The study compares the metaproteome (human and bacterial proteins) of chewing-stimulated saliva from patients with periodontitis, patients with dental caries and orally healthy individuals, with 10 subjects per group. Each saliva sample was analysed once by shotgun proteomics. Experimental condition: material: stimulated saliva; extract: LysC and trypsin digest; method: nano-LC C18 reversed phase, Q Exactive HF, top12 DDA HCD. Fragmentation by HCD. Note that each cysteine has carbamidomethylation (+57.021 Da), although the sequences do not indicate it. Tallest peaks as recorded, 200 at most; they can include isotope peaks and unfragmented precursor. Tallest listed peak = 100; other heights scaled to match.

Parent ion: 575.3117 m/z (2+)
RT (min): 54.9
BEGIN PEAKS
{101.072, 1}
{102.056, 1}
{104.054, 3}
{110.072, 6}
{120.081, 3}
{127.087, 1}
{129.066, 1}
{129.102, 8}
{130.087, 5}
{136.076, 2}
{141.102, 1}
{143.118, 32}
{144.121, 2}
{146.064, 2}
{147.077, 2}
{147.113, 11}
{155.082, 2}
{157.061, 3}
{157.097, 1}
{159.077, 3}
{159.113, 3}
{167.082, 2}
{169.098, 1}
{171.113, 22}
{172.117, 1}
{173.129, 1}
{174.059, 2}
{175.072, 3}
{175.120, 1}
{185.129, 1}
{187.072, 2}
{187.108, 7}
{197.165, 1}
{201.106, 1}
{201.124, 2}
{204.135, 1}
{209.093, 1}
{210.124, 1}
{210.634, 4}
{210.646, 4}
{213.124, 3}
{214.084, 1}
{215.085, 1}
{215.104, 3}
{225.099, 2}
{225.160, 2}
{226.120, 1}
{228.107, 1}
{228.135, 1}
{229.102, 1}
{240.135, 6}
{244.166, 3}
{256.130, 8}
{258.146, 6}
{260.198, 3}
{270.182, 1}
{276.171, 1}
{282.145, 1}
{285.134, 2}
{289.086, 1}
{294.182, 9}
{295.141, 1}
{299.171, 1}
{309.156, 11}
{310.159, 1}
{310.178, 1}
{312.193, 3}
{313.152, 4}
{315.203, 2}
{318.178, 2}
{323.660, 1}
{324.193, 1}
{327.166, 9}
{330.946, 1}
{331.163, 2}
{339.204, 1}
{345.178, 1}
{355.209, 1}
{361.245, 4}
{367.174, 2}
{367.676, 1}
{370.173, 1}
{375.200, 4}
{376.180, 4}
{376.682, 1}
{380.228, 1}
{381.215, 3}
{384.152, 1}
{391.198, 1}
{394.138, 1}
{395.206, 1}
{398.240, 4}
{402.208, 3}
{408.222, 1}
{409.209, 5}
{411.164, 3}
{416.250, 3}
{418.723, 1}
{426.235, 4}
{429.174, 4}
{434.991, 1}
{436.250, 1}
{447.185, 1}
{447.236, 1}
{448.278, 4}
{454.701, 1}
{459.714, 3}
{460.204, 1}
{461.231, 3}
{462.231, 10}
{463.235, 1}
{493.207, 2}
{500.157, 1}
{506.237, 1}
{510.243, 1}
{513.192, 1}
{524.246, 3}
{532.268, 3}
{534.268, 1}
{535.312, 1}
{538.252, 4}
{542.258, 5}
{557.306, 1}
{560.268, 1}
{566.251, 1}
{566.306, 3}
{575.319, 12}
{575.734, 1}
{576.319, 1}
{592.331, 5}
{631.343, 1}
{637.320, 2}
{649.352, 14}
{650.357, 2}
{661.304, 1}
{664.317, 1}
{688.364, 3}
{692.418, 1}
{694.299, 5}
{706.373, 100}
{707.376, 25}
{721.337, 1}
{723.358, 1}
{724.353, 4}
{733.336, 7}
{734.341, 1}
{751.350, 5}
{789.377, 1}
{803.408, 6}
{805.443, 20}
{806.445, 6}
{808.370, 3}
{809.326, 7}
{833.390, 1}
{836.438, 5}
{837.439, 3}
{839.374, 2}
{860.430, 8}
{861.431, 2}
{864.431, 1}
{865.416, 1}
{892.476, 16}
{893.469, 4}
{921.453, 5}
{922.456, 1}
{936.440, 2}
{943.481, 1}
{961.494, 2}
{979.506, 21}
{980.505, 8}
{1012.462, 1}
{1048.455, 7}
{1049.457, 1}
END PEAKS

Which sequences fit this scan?
GLSSVGGGSSTIK - near certain, 99%

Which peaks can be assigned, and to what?
706.373	y8
143.118	a2
707.376	y8 isotope
171.113	b2
979.506	y11
805.443	y9
892.476	y10
649.352	y7
147.113	y1
327.166	b4-H2O
980.505	y11 isotope
129.102	y1-H2O
187.108	int(SV)
806.445	y9 isotope
240.135	b3-H2O
258.146	b3
592.331	y6
130.087	y1-NH3
426.235	b5-H2O
361.245	y3
448.278	y4
159.113	int(SV-CO)
260.198	y2
175.072	int(SS)
157.061	int(SS-H2O)
566.306	precursor-H2O(2+)
688.364	y8-H2O
147.077	int(SS-CO)
201.124	int(LS)
331.163	int(SSVG)
961.494	y11-H2O
144.121	a2 isotope
650.357	y7 isotope
345.178	b4
172.117	b2 isotope
789.377	b10
157.097	int(VG)
535.312	y5
631.343	y7-H2O
173.129	int(LS-CO)
169.098	int(SV-H2O)

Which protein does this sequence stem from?
Keratin, type II cytoskeletal 6A (KRT6A, P02538), residues 538 to 550; number of other genes with the same peptide: 2.

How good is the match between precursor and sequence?
Referenced to the computed m/z of 575.3091, the error is +4.5 ppm.